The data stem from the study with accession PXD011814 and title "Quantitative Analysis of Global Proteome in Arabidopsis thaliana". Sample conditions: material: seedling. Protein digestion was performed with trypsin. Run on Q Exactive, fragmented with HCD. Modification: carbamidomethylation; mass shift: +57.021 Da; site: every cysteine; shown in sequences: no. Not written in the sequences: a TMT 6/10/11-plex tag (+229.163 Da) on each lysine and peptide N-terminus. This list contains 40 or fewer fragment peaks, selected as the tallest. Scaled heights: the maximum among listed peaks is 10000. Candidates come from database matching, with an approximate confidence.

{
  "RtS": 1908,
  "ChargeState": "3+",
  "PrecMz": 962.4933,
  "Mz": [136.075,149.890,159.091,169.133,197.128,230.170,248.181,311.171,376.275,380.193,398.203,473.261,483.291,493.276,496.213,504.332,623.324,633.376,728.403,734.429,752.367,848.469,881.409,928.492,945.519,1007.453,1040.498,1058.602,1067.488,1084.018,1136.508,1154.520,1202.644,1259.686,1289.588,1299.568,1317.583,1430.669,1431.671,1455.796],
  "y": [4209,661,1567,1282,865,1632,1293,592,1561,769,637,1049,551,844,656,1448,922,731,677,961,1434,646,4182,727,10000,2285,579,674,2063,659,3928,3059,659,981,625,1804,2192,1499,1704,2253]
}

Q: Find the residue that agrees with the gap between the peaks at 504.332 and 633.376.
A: Here the gap is 129.044, a match for glutamate (E) with its residue mass of 129.043.

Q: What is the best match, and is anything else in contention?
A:
* TYEEEWSYIPVGGSLPNTEQK (0.99)

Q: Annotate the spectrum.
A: Y immonium (136.075), W immonium (159.091), internal PV-CO (169.133), internal PV (197.128), tag ion (230.170), internal PVGG (311.171), y1 (376.275), internal PVGGS (398.203), y6++ (473.261), y2 (504.332), b3 (623.324), y3 (633.376), y12++ (728.403), y4 (734.429), b4 (752.367), y5 (848.469), b5 (881.409), y6-NH3 (928.492), y6 (945.519), y7 (1058.602), b6 (1067.488), b7-H2O (1136.508), b7 (1154.520), y10 (1259.686), a8 (1289.588), b8-H2O (1299.568), b8 (1317.583), b9 (1430.669), b9 13C (1431.671), y12 (1455.796)

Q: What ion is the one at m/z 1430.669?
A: The signal at m/z 1430.669 corresponds to b9, namely the first 9 residues (TYEEEWSYI), charge 1+.

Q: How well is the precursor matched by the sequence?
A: Calculated m/z: 962.4918; error: +1.5 ppm.

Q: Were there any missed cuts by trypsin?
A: There are none.